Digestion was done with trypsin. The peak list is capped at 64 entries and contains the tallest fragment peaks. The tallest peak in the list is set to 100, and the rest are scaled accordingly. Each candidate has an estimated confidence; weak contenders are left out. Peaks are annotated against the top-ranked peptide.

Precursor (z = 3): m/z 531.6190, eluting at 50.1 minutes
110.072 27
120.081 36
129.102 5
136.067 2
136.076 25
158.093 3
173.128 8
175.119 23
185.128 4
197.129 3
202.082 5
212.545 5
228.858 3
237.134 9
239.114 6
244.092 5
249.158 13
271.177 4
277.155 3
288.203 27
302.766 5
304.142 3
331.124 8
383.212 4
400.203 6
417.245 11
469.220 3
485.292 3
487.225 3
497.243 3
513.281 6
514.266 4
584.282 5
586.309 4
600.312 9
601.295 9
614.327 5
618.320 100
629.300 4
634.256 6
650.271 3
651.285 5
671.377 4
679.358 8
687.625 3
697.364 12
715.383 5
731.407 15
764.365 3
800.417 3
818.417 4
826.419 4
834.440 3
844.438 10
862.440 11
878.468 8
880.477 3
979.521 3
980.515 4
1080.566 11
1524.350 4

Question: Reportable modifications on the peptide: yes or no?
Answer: No, nothing to report.

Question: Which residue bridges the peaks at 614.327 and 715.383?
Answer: Measured gap 101.056 versus residue mass 101.048: a match to threonine (T).

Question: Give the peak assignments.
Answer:
y1 175.12
y2 288.20
y3 417.25
y5 618.32
y6 731.41
y7 878.47
y8 979.52
y9 1080.57
b2 277.16
b4 513.28
b5 614.33
b6 715.38
b7 862.44
y1-NH3 158.09
y2-NH3 271.18
y4-NH3 514.27
y5-H2O 600.31
y5-NH3 601.30
b6-H2O 697.36
b7-H2O 844.44
a2 249.16
SN internal 202.08
VH internal 237.13
HT internal 239.11
NE internal 244.09
SNE internal 331.12
H immonium 110.07
F immonium 120.08
Y immonium 136.08

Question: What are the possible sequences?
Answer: LYVHTTFISNEIR [almost certain]

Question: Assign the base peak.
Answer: mz=618.320; ion=y5; description=the last 5 residues (SNEIR), charge 1+